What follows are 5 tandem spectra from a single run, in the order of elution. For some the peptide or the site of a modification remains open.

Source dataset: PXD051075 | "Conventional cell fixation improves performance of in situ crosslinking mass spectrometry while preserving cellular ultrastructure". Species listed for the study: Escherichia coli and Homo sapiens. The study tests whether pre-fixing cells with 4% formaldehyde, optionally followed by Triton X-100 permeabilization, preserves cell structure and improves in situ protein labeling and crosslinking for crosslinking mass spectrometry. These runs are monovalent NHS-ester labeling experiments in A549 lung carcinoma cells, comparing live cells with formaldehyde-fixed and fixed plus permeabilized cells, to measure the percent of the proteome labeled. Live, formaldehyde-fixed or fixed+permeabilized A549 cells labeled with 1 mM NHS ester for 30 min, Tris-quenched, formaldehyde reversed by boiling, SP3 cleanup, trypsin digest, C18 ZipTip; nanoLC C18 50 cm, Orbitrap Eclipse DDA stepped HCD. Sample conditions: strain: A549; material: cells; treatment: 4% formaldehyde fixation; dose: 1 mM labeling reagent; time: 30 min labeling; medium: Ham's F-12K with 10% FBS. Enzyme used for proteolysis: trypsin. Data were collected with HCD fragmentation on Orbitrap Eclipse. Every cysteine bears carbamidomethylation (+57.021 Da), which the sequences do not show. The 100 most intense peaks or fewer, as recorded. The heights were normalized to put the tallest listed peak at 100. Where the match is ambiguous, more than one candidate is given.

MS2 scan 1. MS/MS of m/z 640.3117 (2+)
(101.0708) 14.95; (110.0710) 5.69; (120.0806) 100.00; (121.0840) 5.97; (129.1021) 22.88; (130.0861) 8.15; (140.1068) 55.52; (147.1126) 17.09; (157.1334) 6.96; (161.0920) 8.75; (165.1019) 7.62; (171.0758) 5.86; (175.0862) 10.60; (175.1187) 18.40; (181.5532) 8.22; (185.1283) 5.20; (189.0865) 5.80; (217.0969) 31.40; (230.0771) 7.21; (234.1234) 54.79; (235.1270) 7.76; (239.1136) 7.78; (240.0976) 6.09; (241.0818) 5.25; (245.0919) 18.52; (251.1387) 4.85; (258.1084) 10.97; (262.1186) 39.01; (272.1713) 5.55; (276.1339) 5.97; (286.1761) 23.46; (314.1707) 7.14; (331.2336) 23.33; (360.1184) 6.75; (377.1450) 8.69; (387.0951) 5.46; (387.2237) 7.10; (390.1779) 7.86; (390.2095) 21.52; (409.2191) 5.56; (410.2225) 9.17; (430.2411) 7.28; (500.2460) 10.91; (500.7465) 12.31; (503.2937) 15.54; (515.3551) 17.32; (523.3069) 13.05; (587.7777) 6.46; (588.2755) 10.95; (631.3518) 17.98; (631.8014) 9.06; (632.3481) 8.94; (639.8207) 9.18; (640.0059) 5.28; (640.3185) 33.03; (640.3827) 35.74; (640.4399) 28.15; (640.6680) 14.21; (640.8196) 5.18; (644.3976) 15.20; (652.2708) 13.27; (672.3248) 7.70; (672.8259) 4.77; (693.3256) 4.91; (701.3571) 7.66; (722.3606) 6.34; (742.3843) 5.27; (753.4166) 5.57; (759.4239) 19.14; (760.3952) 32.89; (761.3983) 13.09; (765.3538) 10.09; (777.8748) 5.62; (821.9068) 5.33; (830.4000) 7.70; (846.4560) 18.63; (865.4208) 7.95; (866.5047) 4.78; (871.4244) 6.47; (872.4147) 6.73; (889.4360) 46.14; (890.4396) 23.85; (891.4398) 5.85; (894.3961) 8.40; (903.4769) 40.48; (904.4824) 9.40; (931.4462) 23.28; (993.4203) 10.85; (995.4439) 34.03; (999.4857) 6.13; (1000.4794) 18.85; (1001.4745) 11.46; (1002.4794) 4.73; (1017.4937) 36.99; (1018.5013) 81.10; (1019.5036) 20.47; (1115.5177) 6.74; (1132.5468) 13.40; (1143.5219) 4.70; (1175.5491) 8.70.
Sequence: FNDGSDEK[+56.0262]K[+56.0262]K (fairly confident)
Modified residues: propionylation on K8 and propionylation on K9; Matched intensity: 37%; Source protein: ATP synthase F(1) complex subunit alpha, mitochondrial (ATP5F1A, P25705)
Annotation: 120.0806 [immonium F] | 1018.5013 [y8] | 234.1234 [a2] | 903.4769 [y7] | 262.1186 [b2] | 331.2336 [y2] | 129.1021 [y1-H2O] | 1019.5036 [y8 13C] | 759.4239 [y5] | 846.4560 [y6] | 245.0919 [b2-NH3] | 515.3551 [y3] | 147.1126 [y1] | 644.3976 [y4] | 1132.5468 [y9] | 500.7465 [y8-H2O++] | 904.4824 [y7 13C] | 631.8014 [precursor-NH3++] | 377.1450 [b3] | 130.0861 [y1-NH3] | 235.1270 [a2 13C] | 360.1184 [b3-NH3] | 121.0840 [immonium F 13C]

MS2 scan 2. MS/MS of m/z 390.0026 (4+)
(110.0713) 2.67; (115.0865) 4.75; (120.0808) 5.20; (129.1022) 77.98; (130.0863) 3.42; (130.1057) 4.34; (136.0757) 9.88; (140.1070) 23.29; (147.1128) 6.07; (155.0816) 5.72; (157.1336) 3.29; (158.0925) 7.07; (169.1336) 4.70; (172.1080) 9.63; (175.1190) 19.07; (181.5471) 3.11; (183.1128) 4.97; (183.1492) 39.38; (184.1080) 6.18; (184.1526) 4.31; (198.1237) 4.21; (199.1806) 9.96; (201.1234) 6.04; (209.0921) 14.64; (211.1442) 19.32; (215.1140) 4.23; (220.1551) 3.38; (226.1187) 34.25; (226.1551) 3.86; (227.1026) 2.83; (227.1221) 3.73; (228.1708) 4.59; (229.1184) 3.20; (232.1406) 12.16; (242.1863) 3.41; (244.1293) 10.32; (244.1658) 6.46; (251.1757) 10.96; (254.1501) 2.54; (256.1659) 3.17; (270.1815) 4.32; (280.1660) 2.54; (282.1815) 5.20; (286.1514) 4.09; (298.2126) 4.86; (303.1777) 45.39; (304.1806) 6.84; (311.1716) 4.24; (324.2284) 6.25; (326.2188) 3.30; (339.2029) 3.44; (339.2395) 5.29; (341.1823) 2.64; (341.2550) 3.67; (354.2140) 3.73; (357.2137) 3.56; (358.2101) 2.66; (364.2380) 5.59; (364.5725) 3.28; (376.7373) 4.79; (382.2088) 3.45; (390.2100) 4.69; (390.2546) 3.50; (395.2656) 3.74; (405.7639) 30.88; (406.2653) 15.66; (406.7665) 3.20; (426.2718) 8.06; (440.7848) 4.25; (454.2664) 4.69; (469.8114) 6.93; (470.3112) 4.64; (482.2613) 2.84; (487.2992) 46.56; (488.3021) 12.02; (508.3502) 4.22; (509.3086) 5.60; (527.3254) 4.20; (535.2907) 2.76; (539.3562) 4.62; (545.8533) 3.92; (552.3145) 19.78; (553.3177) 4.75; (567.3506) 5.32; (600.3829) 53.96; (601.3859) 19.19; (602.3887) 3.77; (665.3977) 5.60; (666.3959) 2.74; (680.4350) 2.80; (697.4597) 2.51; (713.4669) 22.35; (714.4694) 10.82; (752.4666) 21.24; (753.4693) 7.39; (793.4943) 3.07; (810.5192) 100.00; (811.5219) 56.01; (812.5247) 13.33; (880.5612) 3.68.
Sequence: LKPGAPLKPK[+56.0262]LNPK (tentative)
Annotation: 129.1022 [y1-H2O] | 752.4666 [y6] | 753.4693 [y6 13C] | 244.1658 [y2] | 147.1128 [y1] | 364.2380 [y9+++] | 339.2395 [b3] | 376.7373 [y6++] | 454.2664 [y4-NH3] | 130.1057 [y1-H2O 13C] | 440.7848 [y7++] | 545.8533 [y9++] | 226.1551 [y2-H2O] | 880.5612 [y7] | 130.0863 [y1-NH3] | 242.1863 [b2] | 364.5725 [y9+++ 13C] | 358.2101 [y3] | 341.1823 [y3-NH3]

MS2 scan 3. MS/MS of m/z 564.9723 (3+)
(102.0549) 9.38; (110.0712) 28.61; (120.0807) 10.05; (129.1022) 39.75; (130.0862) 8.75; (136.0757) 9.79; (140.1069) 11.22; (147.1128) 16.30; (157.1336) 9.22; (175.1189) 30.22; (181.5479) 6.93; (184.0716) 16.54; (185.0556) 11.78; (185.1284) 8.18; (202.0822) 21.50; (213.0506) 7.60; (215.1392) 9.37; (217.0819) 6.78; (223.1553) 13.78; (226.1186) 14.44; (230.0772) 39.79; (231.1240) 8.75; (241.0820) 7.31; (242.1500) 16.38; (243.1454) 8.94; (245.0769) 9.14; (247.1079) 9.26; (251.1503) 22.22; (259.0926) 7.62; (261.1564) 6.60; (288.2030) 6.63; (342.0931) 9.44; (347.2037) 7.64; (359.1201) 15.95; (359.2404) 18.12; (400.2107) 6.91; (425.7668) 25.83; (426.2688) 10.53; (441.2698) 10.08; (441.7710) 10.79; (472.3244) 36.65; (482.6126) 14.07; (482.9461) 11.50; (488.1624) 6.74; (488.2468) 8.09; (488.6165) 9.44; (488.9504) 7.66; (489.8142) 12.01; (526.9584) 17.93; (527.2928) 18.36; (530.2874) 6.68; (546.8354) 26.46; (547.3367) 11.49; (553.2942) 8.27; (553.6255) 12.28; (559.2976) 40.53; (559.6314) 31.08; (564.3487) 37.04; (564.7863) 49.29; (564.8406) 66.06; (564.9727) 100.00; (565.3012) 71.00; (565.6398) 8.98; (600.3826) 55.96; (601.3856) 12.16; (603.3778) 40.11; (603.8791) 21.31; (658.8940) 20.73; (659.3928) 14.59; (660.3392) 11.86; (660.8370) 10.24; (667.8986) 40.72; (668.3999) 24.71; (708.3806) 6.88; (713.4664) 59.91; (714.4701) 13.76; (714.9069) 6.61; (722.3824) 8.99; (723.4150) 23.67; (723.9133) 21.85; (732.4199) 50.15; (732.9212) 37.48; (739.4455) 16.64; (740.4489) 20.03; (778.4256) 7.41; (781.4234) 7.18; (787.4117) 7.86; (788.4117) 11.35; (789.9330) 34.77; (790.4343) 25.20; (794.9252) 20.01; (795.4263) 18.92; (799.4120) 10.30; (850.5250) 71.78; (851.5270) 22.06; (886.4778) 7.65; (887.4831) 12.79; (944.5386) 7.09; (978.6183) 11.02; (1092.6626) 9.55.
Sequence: ITKEMDDFLQK[+56.0262]LR (fairly confident)
Modified residues: propionylation on K11; Matched intensity: 21%; Source protein: Phosphomannomutase 2 (PMM2, O15305)
Annotation: 564.9727 [precursor+++] | 713.4664 [y5] | 600.3826 [y4] | 559.2976 [precursor-NH3+++] | 472.3244 [y3] | 559.6314 [precursor-NH3+++ 13C] | 175.1189 [y1] | 714.4701 [y5 13C] | 601.3856 [y4 13C] | 120.0807 [immonium F] | 102.0549 [immonium E] | 215.1392 [b2] | 288.2030 [y2]

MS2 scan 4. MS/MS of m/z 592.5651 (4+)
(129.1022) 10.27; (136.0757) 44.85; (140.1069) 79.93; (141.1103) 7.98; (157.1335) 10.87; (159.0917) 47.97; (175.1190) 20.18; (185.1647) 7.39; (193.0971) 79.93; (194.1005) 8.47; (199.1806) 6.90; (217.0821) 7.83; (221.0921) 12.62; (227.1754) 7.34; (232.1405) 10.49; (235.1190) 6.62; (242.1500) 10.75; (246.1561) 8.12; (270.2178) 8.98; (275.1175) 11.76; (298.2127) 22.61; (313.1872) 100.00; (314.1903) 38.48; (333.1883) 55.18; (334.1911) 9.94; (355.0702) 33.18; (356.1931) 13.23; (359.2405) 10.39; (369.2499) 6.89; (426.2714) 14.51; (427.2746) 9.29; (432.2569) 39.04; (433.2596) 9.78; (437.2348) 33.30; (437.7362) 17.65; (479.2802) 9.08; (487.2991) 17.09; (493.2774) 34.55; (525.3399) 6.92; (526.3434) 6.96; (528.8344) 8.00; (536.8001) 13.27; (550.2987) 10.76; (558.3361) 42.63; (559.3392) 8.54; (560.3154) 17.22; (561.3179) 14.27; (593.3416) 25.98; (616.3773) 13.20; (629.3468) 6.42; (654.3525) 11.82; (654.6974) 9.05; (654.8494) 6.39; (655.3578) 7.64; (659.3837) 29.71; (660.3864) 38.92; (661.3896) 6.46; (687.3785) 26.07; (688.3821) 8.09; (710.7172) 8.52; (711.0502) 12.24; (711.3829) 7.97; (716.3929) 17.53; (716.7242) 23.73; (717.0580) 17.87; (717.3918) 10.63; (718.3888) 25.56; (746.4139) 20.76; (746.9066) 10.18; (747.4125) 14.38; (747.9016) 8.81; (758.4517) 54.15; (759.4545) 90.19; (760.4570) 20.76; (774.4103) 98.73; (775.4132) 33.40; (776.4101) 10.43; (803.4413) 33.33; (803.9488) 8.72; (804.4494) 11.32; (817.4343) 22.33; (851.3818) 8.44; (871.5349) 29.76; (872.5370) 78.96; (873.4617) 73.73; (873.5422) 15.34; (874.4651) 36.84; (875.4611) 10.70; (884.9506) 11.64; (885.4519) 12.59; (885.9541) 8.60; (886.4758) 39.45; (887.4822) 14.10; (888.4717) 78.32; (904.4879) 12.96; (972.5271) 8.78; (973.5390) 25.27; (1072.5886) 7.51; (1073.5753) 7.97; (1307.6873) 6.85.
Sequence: GYWGNK[+56.0262]IGKPHTVPCK[+56.0262]VTGR (fairly confident)
Modified residues: propionylation on K6 and propionylation on K16; Matched intensity: 33%; Source protein: Small ribosomal subunit protein uS5 (RPS2, P15880)
Annotation: 193.0971 [a2] | 873.4617 [y7] | 333.1883 [y3] | 159.0917 [immonium W] | 136.0757 [immonium Y] | 432.2569 [y4] | 874.4651 [y7 13C] | 803.4413 [y14++] | 437.2348 [y7++] | 718.3888 [y12++] | 716.7242 [y18+++ 13C] | 175.1190 [y1] | 717.0580 [y18+++ 13C2] | 437.7362 [y7++ 13C] | 716.3929 [y18+++] | 747.4125 [y13++ 13C] | 356.1931 [int. GNK[+56.0262]] | 616.3773 [y5] | 221.0921 [b2] | 654.3525 [y11++] | 804.4494 [y14++ 13C2] | 875.4611 [y7 13C2] | 717.3918 [y18+++ 13C3] | 232.1405 [y2] | 746.9066 [y13++] | 334.1911 [y3 13C] | 433.2596 [y4 13C] | 972.5271 [y8] | 803.9488 [y14++ 13C] | 194.1005 [a2 13C] | 1073.5753 [y9] | 1307.6873 [y11] | 654.8494 [y11++ 13C]

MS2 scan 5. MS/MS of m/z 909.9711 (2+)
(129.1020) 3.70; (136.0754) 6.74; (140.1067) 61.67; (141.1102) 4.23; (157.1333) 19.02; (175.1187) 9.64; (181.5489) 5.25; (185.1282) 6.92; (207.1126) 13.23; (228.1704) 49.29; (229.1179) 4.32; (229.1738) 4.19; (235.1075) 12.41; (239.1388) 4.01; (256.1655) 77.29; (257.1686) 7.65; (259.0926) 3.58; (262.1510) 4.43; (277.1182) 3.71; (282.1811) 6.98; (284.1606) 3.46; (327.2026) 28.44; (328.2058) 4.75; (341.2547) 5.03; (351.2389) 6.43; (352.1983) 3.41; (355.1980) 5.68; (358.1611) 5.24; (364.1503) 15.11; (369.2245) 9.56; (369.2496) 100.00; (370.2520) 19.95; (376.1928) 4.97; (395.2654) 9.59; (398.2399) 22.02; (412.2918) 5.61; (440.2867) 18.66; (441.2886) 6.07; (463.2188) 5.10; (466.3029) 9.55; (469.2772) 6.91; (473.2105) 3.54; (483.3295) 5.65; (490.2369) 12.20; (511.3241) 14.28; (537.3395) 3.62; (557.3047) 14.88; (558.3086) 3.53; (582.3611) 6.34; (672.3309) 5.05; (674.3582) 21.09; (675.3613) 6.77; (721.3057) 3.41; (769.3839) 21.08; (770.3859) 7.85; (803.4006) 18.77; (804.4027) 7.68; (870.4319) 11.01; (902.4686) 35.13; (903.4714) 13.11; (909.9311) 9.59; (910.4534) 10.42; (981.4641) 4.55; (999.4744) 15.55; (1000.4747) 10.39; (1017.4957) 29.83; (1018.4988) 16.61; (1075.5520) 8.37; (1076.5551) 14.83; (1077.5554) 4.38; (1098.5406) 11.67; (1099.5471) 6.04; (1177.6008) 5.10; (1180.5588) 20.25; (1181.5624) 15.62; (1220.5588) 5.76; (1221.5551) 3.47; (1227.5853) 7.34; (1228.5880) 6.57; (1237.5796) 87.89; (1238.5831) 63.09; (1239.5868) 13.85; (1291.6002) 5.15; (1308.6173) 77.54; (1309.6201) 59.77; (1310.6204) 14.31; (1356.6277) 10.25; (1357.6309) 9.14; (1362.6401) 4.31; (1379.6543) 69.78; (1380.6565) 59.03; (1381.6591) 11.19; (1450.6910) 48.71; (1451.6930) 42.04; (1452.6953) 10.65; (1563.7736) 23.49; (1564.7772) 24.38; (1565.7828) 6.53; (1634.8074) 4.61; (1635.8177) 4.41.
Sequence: K[+56.0262]ALAAAGYDVEK[+56.0262]NNSR (fairly confident)
Modified residues: propionylation on K1 and propionylation on K12; Matched intensity: 75%
Annotation: 369.2496 [b3] | 1237.5796 [y10] | 1308.6173 [y11] | 256.1655 [b2] | 1379.6543 [y12] | 1238.5831 [y10 13C] | 1309.6201 [y11 13C] | 1380.6565 [y12 13C] | 228.1704 [a2] | 1450.6910 [y13] | 1451.6930 [y13 13C] | 902.4686 [y7] | 1017.4957 [y8] | 327.2026 [int. ALAA] | 1564.7772 [y14 13C] | 1563.7736 [y14] | 674.3582 [y5] | 1180.5588 [y9] | 370.2520 [b3 13C] | 157.1333 [a1] | 803.4006 [y6] | 440.2867 [b4] | 1018.4988 [y8 13C] | 1181.5624 [y9 13C] | 1310.6204 [y11 13C2] | 511.3241 [b5] | 1239.5868 [y10 13C2] | 903.4714 [y7 13C] | 490.2369 [y4] | 1381.6591 [y12 13C2] | 1452.6953 [y13 13C2] | 175.1187 [y1] | 804.4027 [y6 13C] | 257.1686 [b2 13C] | 185.1282 [int. AL] | 675.3613 [y5 13C] | 136.0754 [immonium Y] | 1565.7828 [y14 13C2] | 351.2389 [b3-H2O] | 582.3611 [b6] | 441.2886 [b4 13C] | 1220.5588 [y10-NH3] | 483.3295 [a5] | 412.2918 [a4] | 1291.6002 [y11-NH3] | 341.2547 [a3] | 376.1928 [y3] | 328.2058 [int. ALAA 13C] | 1634.8074 [y15] | 262.1510 [y2] | 1635.8177 [y15 13C] | 229.1179 [int. VE] | 1362.6401 [y12-NH3] | 229.1738 [a2 13C] | 239.1388 [b2-NH3] | 473.2105 [y4-NH3] | 1221.5551 [y10-NH3 13C]